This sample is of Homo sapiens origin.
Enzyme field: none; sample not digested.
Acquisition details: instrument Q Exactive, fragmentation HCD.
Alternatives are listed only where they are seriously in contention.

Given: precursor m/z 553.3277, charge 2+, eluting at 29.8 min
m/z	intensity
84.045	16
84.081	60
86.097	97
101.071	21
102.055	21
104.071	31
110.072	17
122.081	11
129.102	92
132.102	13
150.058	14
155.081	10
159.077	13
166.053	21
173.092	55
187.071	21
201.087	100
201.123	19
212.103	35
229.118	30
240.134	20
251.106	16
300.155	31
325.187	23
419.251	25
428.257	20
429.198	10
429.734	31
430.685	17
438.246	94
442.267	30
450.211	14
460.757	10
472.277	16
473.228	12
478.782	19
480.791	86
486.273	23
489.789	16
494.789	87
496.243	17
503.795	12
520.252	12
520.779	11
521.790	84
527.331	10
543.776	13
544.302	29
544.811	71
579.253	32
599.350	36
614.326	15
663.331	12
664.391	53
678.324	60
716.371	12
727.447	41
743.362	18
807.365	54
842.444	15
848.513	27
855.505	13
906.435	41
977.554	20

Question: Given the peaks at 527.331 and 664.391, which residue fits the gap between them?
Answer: Difference 137.060, in line with histidine (H) (residue mass 137.059).

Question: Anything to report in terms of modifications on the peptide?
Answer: Modifications to report: none.

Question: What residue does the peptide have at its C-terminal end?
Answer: Valine, V.

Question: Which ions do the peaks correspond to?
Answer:
442.267: y4
848.513: y7 +LRH
977.554: y8 +E
527.331: b4
664.391: b5 +H
438.246: b7^2 +PN
494.789: b8^2 +I
240.134: b2-H2O
429.734: b7-NH3^2
486.273: b8-NH3^2
544.811: precursor-NH3^2
325.187: int PNI
84.045: imm(E-H2O)
84.081: imm(K-NH3)
86.097: imm(L/I)
102.055: imm(E)
110.072: imm(H)

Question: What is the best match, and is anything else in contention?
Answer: KELRHPNIV
Confidence in the match: 99%
Other candidates: none found

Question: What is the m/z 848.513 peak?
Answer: The ion observed at m/z 848.513 is y7. It represents the last 7 residues (LRHPNIV), charge 1+.

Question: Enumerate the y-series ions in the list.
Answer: y4, y7 and y8.

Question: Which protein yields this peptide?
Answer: Cyclin-dependent kinase 1 (CDK1, P06493), residues 56 to 64.